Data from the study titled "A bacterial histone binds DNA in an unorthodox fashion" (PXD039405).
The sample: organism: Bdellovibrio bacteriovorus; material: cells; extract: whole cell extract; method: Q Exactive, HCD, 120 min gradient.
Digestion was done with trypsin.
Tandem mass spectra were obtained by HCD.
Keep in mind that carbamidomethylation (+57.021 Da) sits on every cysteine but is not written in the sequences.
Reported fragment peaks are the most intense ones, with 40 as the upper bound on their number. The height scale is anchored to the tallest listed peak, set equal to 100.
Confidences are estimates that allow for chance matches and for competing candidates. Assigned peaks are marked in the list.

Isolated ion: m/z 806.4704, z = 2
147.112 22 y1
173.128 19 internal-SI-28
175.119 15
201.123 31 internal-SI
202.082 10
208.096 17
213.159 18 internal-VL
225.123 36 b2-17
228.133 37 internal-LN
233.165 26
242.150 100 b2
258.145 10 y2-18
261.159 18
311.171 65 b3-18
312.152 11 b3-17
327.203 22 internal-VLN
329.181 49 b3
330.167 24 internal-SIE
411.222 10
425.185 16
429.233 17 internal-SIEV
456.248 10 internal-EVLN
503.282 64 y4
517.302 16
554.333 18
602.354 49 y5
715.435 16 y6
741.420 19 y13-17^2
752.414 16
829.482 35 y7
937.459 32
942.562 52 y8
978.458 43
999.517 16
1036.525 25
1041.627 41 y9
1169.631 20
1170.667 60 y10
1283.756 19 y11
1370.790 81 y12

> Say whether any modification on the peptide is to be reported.
No, there is none to report.

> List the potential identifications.
LQSIEVLNIVNIEK
Assignment confidence: 99%
Not ruled out: none found

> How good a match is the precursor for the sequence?
Computed m/z 806.4694, giving +1.2 ppm error.